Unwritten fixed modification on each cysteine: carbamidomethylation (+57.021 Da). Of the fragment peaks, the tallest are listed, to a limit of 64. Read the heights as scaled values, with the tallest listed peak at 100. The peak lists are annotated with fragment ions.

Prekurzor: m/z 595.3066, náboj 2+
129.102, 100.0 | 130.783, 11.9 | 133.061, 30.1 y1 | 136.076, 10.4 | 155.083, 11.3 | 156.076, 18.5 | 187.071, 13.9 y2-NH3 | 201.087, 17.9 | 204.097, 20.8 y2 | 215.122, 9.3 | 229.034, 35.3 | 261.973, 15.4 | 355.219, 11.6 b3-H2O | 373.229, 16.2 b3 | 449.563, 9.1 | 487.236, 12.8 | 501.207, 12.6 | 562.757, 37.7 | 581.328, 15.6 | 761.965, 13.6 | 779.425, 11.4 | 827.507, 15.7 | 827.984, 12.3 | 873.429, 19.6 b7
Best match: KLMPM[Oxidation]QQIAN
Est. probability: 0.90
Modified residues: oxidation on M5; Elemental formula: C50H88N14O15S2; Calculated monoisotopic mass: 1188.5995 Da; Share of listed intensity explained: 23%; Bond coverage: 4 of 9; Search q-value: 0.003; Protein match: Succinyl-CoA:3-ketoacid coenzyme A transferase 1, mitochondrial (OXCT1, P55809); Protein positions: 511-520; Observed mass: 1188.599 Da; Stretches of unproven order: K1-M3, P4-Q7

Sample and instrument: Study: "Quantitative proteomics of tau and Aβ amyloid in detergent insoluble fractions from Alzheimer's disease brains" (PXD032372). Origin (species): Homo sapiens. Enzyme: Lys-N. The instrument in this experiment was Orbitrap Eclipse; ions were fragmented by HCD.